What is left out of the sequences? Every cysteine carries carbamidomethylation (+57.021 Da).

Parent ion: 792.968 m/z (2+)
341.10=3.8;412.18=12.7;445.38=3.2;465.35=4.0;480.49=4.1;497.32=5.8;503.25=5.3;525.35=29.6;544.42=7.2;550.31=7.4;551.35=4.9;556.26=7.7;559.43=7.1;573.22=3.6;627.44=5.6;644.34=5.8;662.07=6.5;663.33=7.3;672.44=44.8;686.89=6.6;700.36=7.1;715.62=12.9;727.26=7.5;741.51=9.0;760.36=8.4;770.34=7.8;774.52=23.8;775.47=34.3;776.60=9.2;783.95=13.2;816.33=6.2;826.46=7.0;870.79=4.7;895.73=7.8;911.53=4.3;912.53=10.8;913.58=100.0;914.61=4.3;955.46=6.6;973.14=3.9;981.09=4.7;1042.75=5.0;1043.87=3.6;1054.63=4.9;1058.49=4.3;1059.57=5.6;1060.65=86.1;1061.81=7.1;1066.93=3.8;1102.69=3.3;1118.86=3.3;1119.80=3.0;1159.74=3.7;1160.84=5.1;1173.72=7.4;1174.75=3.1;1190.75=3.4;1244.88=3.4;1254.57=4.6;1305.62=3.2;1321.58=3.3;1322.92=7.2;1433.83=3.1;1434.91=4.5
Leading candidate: LVQAIFPTPDPAALK[Label:2H(4)]
Confidence: 0.99
Other candidates: none found
PTMs: a SILAC label on K15 | Formula: C75H117[2H]4N17O20 | Theoretical neutral mass: 1583.9225 Da | Explained intensity: 55% | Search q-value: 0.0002 | Precursor neutral mass: 1583.921 Da
Peak annotations: 913.58 y9+; 1060.65 y10+; 672.44 b6+; 525.35 b5+; 783.95 prec-H2O++; 715.62 y7+; 412.18 b4+; 741.51 a7+; 1173.72 y11+; 1061.81 y10+ iso1; 686.89 y13++; 497.32 a5+; 503.25 y5+; 1054.63 a10+; 1434.91 b14+; 914.61 y9+ iso1; 1244.88 y12+; 1174.75 y11+ iso1

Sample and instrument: Organism of origin: Homo sapiens. Affinity purification of GFP-tagged H/ACA RNP proteins (NAF1, NHP2, GAR1) from inducible HEK293 cells with SILAC labelling against control cells without the tagged protein. The aim is to map the interactome and the assembly intermediates of box H/ACA RNPs. Sample details: strain: Flp-In T-REx 293; material: cells; time: 3 h induction. Digestion: trypsin. The instrument used was LTQ Orbitrap Elite. Expect fragment mass errors of up to 0.5 m/z.